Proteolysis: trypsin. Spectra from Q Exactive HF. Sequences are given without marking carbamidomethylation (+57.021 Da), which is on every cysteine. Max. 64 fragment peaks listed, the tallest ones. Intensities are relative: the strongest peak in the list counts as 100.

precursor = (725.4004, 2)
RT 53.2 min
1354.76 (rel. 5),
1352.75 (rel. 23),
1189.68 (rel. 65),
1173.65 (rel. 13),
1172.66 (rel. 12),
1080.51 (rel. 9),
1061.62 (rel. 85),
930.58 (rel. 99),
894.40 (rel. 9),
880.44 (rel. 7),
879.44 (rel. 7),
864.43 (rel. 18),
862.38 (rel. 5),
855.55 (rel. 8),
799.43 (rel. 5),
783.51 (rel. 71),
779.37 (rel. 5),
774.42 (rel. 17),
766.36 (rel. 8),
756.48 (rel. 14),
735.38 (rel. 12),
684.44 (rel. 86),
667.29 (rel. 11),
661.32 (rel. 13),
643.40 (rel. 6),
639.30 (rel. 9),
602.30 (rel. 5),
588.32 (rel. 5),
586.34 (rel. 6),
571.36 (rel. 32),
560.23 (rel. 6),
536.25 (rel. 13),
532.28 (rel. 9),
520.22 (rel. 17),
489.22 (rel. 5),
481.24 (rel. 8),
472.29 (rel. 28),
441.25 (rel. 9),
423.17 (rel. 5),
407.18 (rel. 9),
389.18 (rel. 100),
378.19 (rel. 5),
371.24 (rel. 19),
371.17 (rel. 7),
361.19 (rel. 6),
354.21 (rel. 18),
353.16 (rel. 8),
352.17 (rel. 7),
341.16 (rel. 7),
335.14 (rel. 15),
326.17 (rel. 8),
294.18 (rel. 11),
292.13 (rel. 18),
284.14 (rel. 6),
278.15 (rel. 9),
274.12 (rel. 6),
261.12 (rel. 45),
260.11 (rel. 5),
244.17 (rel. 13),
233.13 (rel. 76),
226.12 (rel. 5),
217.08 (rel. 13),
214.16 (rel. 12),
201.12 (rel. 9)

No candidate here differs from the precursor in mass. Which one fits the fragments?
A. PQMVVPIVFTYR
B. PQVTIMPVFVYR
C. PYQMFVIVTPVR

Select C (PYQMFVIVTPVR). b and y ions matched in the spectrum: 2 for A, 2 for B and 15 for C.

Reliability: 99%
Peak assignments:
m/z 371.24: y3+
m/z 472.29: y4+
m/z 571.36: y5+
m/z 684.44: y6+
m/z 783.51: y7+
m/z 930.58: y8+
m/z 1061.62: y9+
m/z 1189.68: y10+
m/z 1352.75: y11+
m/z 261.12: b2+
m/z 389.18: b3+
m/z 520.22: b4+
m/z 667.29: b5+
m/z 766.36: b6+
m/z 879.44: b7+
m/z 354.21: y3-NH3+
m/z 1172.66: y10-NH3+
m/z 586.34: y10-H2O++
m/z 371.17: b3-H2O+
m/z 233.13: a2+
m/z 361.19: a3+
m/z 639.30: a5+
m/z 201.12: int(VT)
m/z 260.11: int(QM)
m/z 292.13: int(YQ)
m/z 378.19: int(MFV)
m/z 407.18: int(QMF)
m/z 423.17: int(YQM)
m/z 880.44: b7+ isotope
m/z 1173.65: y10-NH3+ isotope